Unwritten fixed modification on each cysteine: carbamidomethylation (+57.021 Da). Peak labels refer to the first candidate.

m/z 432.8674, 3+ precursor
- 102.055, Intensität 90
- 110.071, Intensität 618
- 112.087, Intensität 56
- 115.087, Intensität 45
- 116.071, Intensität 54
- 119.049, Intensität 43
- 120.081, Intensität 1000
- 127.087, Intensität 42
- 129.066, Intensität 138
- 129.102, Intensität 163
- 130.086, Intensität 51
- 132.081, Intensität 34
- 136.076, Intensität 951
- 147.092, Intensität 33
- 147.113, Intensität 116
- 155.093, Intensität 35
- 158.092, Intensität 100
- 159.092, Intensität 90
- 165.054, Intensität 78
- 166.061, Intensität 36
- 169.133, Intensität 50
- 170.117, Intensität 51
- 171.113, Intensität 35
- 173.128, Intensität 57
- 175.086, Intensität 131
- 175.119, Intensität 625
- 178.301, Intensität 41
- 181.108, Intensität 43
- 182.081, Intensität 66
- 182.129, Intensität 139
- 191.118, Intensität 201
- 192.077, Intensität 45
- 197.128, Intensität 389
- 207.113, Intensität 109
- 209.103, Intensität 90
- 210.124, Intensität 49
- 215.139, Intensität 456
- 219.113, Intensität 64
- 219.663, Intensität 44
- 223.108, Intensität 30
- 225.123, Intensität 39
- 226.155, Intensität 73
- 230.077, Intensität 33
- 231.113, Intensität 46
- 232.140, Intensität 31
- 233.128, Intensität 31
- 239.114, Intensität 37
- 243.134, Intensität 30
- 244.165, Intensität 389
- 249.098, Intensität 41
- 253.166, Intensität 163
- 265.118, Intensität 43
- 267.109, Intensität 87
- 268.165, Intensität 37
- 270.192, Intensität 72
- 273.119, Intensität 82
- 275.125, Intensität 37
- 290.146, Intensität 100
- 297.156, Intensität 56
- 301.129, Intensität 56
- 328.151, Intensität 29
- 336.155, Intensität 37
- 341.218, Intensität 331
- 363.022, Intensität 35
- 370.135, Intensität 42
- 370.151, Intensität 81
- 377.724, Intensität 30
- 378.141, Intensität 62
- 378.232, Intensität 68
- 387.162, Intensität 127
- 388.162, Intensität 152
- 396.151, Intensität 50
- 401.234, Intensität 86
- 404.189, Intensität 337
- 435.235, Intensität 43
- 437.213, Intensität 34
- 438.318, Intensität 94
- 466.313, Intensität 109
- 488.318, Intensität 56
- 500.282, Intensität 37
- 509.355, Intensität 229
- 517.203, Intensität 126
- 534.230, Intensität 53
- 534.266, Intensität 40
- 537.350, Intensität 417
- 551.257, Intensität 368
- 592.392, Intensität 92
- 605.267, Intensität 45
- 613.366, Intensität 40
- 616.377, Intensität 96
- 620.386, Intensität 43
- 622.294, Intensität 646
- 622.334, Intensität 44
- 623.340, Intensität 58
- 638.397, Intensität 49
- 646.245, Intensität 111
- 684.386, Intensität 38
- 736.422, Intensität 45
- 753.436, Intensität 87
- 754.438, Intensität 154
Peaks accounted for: 102.055 = immonium E, 110.071 = immonium H, 120.081 = immonium F, 129.102 = y1-H2O, 130.086 = y1-NH3, 136.076 = immonium Y, 147.113 = y1, 171.113 = y3^2, 223.108 = a2, 226.155 = y2-H2O, 244.165 = y2, 341.218 = y3, 370.151 = b3-H2O, 378.141 = HEE-H2O internal, 388.162 = b3, 396.151 = HEE internal, 517.203 = b4, 646.245 = b5
Putative peptide: SYHEEFYPPK
Est. probability: 98%
Alternative assignments: none
Molecular formula: C62H81N13O18; Precursor mass error: -1.4 ppm; Bonds covered: 6 of 9; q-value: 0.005

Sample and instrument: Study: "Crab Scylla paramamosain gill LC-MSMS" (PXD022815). The biological source of the sample is Scylla paramamosain. Proteins were subjected to digestion with trypsin. Setup: Orbitrap Fusion Lumos, HCD.